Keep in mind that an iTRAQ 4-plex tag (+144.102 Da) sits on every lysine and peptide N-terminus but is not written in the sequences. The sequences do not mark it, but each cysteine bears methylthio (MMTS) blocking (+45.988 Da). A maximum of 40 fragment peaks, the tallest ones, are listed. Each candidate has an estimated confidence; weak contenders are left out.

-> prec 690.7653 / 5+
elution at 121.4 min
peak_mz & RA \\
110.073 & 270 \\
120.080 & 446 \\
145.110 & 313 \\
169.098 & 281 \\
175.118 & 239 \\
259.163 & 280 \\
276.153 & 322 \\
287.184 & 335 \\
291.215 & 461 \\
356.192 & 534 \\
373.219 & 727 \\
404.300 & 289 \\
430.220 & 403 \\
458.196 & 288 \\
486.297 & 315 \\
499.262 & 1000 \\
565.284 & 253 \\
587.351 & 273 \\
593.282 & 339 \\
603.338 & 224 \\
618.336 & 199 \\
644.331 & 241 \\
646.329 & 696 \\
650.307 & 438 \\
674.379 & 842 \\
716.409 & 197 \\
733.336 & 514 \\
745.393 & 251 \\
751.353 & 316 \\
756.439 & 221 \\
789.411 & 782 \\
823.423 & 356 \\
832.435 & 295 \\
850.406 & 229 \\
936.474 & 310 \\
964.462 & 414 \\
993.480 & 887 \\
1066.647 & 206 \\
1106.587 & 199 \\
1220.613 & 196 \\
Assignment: AAPDFVAPAVM(ox)PDNSINEKFQFSQHIK
Probability correct: 0.90
Modified residues: oxidation on M11
Formula: C148[13C]9H241N38[15N]3O44S
Error: +2.5 ppm
Share of listed intensity explained: 29%
Organism: Acidithiobacillus ferrooxidans
Stretches of unproven order: A1-A2, P3-D4, A7-F22, S23-H25
Assigned peaks:
110.073: imm. H
120.080: imm. F
145.110: intact tag
287.184: b2
291.215: y1
404.300: y2
499.262: b4
618.336: a5
646.329: b5
745.393: b6
756.439: y5

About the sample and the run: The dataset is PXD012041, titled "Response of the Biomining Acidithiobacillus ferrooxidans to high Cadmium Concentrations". The sample material stems from Acidithiobacillus ferrooxidans ATCC 53993. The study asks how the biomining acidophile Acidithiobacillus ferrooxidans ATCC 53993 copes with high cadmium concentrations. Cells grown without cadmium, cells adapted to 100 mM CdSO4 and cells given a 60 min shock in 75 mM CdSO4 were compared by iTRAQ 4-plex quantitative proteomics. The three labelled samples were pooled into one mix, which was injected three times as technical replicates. Protease: trypsin. Acquired on TripleTOF 5600.